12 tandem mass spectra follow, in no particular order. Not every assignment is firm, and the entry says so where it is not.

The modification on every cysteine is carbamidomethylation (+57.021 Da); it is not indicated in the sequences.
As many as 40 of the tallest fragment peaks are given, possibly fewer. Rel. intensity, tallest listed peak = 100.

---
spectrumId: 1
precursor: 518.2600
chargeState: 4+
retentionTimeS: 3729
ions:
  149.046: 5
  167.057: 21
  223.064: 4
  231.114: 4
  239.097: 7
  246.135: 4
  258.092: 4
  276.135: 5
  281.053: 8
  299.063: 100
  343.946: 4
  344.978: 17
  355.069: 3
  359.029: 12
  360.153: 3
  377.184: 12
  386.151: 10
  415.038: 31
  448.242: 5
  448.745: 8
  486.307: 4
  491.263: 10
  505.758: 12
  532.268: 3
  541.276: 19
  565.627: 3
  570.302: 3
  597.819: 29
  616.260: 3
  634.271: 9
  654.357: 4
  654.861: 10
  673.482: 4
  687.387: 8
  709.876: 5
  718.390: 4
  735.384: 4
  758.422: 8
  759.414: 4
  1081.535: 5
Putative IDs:
1. QFTPCQLLADHANSPNKK picked at isotope +1, probability 0.45
2. QFTPCQ(deam)LLADHANSPNKK, probability 0.40
The 1 Da shift has two readings: isotope or deamidation.
From protein: Trifunctional enzyme subunit alpha, mitochondrial (HADHA, P40939)
Fragment matches (best match): b2 276.135, b3-17 360.153, b3 377.184, internal PCQ 386.151, y8(2+) 448.242, y8(2+) iso1 448.745, y4 486.307, y9(2+) 505.758, y10-18(2+) 532.268, y10(2+) 541.276, y11(2+) 597.819, b5-18 616.260, b5 634.271, y12(2+) 654.357, y12(2+) iso1 654.861, y6 687.387, y13-17(2+) 709.876, y13(2+) 718.390, y7 758.422, y10 1081.535

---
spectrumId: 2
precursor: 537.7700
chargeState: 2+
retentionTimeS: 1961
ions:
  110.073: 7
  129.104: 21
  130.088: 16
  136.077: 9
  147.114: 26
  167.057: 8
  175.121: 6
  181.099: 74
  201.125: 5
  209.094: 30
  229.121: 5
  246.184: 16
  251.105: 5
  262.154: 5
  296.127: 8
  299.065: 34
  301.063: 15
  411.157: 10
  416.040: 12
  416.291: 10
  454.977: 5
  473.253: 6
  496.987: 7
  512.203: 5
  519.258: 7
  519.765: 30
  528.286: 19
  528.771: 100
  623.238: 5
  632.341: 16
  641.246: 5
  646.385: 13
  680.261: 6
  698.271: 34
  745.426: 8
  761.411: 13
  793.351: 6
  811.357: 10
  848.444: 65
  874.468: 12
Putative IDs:
1. (ac)-SPSDTEGLVK, probability 0.99
Modified residues: acetylation on the N-terminus
Monoisotopic mass: 1073.5241 Da
From protein: Myelin protein zero-like protein 1 (MPZL1, O95297)
Fragment matches: y1-18 129.104, y1-17 130.088, y1 147.114, b2-18 209.094, y2 246.184, b3-18 296.127, b4-18 411.157, y4 416.291, y9(2+) 473.253, b5-18 512.203, prec-18(2+) 528.771, b6-18 641.246, y6 646.385, b7-18 698.271, y7 761.411, b8-18 811.357, y8 848.444

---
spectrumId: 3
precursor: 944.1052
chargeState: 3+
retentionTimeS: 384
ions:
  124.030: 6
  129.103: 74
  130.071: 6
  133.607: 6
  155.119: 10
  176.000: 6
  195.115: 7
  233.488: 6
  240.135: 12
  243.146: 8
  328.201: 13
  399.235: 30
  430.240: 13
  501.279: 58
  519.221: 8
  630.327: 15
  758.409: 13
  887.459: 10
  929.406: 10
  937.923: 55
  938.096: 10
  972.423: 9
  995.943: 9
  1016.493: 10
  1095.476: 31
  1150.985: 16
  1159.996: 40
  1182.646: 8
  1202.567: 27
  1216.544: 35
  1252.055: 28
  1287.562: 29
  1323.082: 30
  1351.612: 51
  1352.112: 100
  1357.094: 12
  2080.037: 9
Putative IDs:
1. KGAAAIEAEDREEEEGEEEKEAPTGR, probability 0.99
Modified residues: none
Monoisotopic mass: 2829.2901 Da
From protein: Piezo-type mechanosensitive ion channel component 1 (PIEZO1, Q92508)
Fragment matches: b3-17 240.135, b4 328.201, b5 399.235, y4 430.240, y5 501.279, y6 630.327, y7 758.409, y8 887.459, y16-17(2+) 929.406, y16(2+) 937.923, prec-18(3+) 938.096, b18(2+) 972.423, y9 1016.493, y19(2+) 1095.476, y20-18(2+) 1150.985, y20(2+) 1159.996, y11 1202.567, y21(2+) 1216.544, y22(2+) 1252.055, y23(2+) 1287.562, y24(2+) 1323.082, y25(2+) 1351.612, y25(2+) iso1 1352.112

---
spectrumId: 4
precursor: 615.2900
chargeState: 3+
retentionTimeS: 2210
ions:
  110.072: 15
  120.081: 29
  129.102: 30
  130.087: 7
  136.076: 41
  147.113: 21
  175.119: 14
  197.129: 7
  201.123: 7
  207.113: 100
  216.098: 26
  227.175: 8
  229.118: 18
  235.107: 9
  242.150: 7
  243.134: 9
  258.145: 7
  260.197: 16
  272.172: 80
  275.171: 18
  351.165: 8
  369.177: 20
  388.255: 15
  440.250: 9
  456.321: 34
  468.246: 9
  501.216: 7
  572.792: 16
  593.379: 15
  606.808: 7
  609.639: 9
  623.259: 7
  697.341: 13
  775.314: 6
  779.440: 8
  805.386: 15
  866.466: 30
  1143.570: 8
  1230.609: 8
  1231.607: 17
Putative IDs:
1. SFTN(deam)YSGGYSADHPVIK, probability 0.99
Modified residues: deamidation on N4
Monoisotopic mass: 1842.8424 Da
From protein: Ubiquitin-protein ligase E3C (UBE3C, Q15386)
Fragment matches: imm H 110.072, imm F 120.081, y1-18 129.102, y1-17 130.087, imm Y 136.076, y1 147.113, internal PV 197.129, a2 207.113, b2 235.107, y2 260.197, y4 456.321, y5 593.379, y12-18(2+) 606.808, y13(2+) 697.341, y7 779.440, y15(2+) 805.386, y8 866.466, y11 1143.570, y12 1230.609

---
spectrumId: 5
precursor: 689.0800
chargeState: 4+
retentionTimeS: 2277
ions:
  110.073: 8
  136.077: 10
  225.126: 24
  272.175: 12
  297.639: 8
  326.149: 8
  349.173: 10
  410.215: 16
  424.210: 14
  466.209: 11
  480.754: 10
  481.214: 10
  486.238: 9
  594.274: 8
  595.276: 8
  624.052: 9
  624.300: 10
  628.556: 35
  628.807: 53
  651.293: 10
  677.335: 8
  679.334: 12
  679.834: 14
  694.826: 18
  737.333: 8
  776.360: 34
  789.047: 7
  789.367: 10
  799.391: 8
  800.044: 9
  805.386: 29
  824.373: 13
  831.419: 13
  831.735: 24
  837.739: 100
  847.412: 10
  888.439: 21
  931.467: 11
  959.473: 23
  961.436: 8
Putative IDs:
1. (ac)-SLPSGSHQGPVIYAQLDHSGGHHSDK, probability 0.90
Modified residues: acetylation on the N-terminus
Monoisotopic mass: 2752.2954 Da
From protein: Myelin protein zero-like protein 1 (MPZL1, O95297)
Fragment matches: imm H 110.073, imm Y 136.077, b2-18 225.126, y3 349.173, internal PSGSH 466.209, y9(2+) 481.214, y4 486.238, y11(2+) 595.276, y24(4+) 628.556, y24(4+) iso1 628.807, y13(2+) 694.826, y7 737.333, y14(2+) 776.360, y23(3+) 805.386, y8 824.373, y24(3+) 837.739, b17-17(2+) 888.439, y18(2+) 959.473, y9 961.436

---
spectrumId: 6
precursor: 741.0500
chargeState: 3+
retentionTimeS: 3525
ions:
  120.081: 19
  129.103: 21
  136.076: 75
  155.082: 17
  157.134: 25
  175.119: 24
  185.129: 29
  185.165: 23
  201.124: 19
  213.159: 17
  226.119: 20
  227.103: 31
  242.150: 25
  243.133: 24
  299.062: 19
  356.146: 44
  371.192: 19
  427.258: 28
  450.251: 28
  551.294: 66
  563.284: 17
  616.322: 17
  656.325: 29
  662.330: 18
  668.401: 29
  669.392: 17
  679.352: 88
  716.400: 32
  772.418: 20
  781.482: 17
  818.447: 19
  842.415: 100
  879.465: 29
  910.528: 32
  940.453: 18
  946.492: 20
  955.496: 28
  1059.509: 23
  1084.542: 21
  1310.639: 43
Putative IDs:
1. ALLELQLEPEELYQTFQR picked at isotope +1, probability 0.90
Modified residues: none
Monoisotopic mass: 2219.1474 Da
From protein: Elongation factor 2 (EEF2, P13639)
Fragment matches: imm F 120.081, imm Y 136.076, a2 157.134, y1 175.119, b2 185.129, internal EP 227.103, internal LQ 242.150, internal LE 243.133, internal EPE 356.146, internal ELQ 371.192, b4 427.258, y3 450.251, y4 551.294, y5-17 662.330, b6 668.401, y5 679.352, b7 781.482, y6 842.415, b8 910.528, y7 955.496, y8 1084.542, y10 1310.639

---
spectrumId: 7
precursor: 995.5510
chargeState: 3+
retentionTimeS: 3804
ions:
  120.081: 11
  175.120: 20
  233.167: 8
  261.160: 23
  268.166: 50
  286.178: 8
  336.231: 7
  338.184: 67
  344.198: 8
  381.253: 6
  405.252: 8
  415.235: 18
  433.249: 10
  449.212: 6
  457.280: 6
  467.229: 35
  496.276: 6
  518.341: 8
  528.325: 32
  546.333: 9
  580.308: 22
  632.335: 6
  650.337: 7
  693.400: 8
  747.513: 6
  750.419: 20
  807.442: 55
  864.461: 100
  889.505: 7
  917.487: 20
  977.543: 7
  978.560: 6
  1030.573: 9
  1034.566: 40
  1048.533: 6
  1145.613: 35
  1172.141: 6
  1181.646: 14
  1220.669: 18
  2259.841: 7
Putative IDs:
1. ATLFLPPGPGPFPGIIDIFGIGGGLLEYR, probability 0.99
Modified residues: none
Monoisotopic mass: 2983.6212 Da
From protein: Peroxisomal succinyl-coenzyme A thioesterase (ACOT4, Q8N9L9)
Fragment matches: imm F 120.081, y1 175.120, internal LF-28 233.167, internal LF 261.160, b3-18 268.166, b3 286.178, y2 338.184, internal PGII 381.253, a4 405.252, b4-18 415.235, b4 433.249, y3-18 449.212, y3 467.229, a5 518.341, b5-18 528.325, b5 546.333, y4 580.308, y5 693.400, y6 750.419, y7 807.442, y8 864.461, y9 977.543, b11-18 1030.573, y10 1034.566, y11 1181.646

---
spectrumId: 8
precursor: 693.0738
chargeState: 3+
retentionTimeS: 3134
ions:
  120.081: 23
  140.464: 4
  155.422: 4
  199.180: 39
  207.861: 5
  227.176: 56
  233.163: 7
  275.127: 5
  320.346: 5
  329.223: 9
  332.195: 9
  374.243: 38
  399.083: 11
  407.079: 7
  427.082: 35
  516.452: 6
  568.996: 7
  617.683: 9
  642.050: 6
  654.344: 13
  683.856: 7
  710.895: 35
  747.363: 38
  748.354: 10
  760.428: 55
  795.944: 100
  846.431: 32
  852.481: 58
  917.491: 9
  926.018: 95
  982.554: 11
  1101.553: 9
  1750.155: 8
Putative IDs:
1. LLFLAVLRPHTGNAVTAQR, probability 0.90
Modified residues: none
Monoisotopic mass: 2076.1956 Da
From protein: Glycosyltransferase 1 domain-containing protein 1 (GLT1D1, Q96MS3)
Fragment matches: imm F 120.081, a2 199.180, b2 227.176, internal FLA 332.195, b3 374.243, y17(3+) 617.683, y12(2+) 654.344, y13(2+) 710.895, y14(2+) 760.428, y15(2+) 795.944, y16(2+) 852.481, y9 917.491, y17(2+) 926.018, y18(2+) 982.554

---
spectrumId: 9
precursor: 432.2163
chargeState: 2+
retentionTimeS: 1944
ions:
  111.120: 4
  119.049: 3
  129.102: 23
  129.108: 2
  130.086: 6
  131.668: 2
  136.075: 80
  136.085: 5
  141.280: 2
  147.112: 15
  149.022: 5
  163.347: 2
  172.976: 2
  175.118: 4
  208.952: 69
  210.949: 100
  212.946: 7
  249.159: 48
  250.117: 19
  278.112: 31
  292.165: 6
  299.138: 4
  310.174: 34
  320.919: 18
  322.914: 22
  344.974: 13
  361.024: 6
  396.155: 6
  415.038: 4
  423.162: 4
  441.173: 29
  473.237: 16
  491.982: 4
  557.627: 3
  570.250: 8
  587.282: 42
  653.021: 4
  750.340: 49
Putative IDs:
1. IYNYYK, probability 0.99
Modified residues: none
Monoisotopic mass: 862.4225 Da
From protein: Transaldolase (TALDO1, P37837)
Fragment matches: y1-18 129.102, y1-17 130.086, imm Y 136.075, y1 147.112, a2 249.159, internal YN-28 250.117, internal YN 278.112, y2-18 292.165, y2 310.174, internal YNY 441.173, y3 473.237, y4-17 570.250, y4 587.282, y5 750.340

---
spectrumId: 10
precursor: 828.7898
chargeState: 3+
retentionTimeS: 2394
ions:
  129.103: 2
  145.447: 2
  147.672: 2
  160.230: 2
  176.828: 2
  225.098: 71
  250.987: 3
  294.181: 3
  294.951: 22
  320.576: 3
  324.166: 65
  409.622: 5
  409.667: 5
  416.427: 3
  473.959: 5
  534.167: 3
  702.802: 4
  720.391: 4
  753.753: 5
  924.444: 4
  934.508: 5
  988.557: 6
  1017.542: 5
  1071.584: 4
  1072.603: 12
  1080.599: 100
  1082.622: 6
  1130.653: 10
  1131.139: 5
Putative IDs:
1. SHVPSPHQALVTRPQKPSLEFK picked at isotope +1, probability 0.60
Fragment matches: y1-18 129.103, b2 225.098, y2 294.181, b3 324.166, y6 720.391, y20(3+) 753.753, y17(2+) 988.557, y19-18(2+) 1071.584, y19(2+) 1080.599

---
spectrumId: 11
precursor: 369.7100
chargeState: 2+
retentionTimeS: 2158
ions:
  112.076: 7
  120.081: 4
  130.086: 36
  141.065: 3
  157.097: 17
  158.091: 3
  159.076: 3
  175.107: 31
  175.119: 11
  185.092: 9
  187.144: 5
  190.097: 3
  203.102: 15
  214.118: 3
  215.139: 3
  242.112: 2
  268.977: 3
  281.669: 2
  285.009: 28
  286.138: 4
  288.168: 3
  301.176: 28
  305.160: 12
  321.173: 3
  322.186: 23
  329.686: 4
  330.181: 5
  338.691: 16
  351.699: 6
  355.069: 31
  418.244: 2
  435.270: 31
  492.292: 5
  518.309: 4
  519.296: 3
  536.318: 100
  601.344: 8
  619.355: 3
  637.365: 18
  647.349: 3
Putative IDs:
1. TTTLFR, probability 0.99
Modified residues: none
Monoisotopic mass: 737.4072 Da
From protein: Small integral membrane protein 8 (SMIM8, Q96KF7)
Fragment matches: imm F 120.081, y1-17 158.091, a2 175.107, y1 175.119, b2-18 185.092, internal TL-28 187.144, b2 203.102, internal TL 215.139, b3-18 286.138, y2-17 305.160, y2 322.186, y3-17 418.244, y3 435.270, y4-18 518.309, y4-17 519.296, y4 536.318, y5-18 619.355, y5 637.365

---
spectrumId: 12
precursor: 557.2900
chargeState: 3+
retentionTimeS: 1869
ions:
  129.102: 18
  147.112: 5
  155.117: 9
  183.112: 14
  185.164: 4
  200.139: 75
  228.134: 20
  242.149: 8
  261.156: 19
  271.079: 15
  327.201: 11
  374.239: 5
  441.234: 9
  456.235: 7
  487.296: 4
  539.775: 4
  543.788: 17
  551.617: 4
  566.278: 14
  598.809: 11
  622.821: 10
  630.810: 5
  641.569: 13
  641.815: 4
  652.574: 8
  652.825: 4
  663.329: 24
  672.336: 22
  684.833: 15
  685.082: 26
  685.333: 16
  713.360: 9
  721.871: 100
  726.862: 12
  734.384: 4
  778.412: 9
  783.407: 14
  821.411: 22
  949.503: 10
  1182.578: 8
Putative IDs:
1. NLVEQHKSSSWINK, probability 0.99
Modified residues: none
Monoisotopic mass: 1668.8584 Da
From protein: Peroxisomal biogenesis factor 3 (PEX3, P56589)
Fragment matches: y1-18 129.102, y1 147.112, a2 200.139, b2 228.134, y2 261.156, b3 327.201, y3 374.239, y9(2+) 543.788, prec-17(3+) 551.617, y10-18(2+) 598.809, y11-18(2+) 663.329, y11(2+) 672.336, y12-17(2+) 713.360, y12(2+) 721.871, y6 734.384, y13(2+) 778.412, y7 821.411, y8 949.503

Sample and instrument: Sampled organism(s): Homo sapiens. Digestion enzyme: trypsin. Method used for fragmentation: HCD.